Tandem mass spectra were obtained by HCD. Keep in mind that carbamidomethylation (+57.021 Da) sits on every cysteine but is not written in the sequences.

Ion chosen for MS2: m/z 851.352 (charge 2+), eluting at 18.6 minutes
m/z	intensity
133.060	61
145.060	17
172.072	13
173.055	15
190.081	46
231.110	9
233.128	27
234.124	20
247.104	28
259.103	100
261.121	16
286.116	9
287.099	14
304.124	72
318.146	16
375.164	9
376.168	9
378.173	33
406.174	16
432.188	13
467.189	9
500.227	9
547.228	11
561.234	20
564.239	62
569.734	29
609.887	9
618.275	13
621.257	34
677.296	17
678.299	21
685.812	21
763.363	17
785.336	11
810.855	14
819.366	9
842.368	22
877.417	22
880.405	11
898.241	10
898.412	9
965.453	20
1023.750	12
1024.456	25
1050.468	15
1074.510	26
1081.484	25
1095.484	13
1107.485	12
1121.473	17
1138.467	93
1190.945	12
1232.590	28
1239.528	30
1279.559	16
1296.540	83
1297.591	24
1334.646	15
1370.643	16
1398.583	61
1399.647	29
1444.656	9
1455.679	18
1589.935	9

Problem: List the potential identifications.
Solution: SGNFGGSRNM(+15.99)GGPYGGGN
Conf.: almost certain

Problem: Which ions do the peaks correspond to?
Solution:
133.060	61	y1
145.060	17	b2
172.072	13	y2-H2O
173.055	15	y2-NH3
190.081	46	y2
231.110	9	a3
233.128	27	int. PY-CO
234.124	20	?
247.104	28	y3
259.103	100	b3
261.121	16	int. PY
286.116	9	y4-H2O
287.099	14	y4-NH3
304.124	72	y4
318.146	16	int. GPY
375.164	9	int. GGPY
376.168	9	?
378.173	33	a4
406.174	16	b4
432.188	13	int. PYGGG
467.189	9	y5
500.227	9	?
547.228	11	?
561.234	20	b12-NH3 2+
564.239	62	y6
569.734	29	b12 2+
609.887	9	?
618.275	13	b13 2+
621.257	34	y7
677.296	17	?
678.299	21	?
685.812	21	?
763.363	17	?
785.336	11	b17 2+
810.855	14	?
819.366	9	?
842.368	22	?
877.417	22	?
880.405	11	?
898.241	10	?
898.412	9	?
965.453	20	?
1023.750	12	?
1024.456	25	?
1050.468	15	?
1074.510	26	?
1081.484	25	?
1095.484	13	?
1107.485	12	?
1121.473	17	?
1138.467	93	b12
1190.945	12	?
1232.590	28	?
1239.528	30	y13
1279.559	16	?
1296.540	83	y14
1297.591	24	?
1334.646	15	?
1370.643	16	?
1398.583	61	b14
1399.647	29	?
1444.656	9	?
1455.679	18	?
1589.935	9	?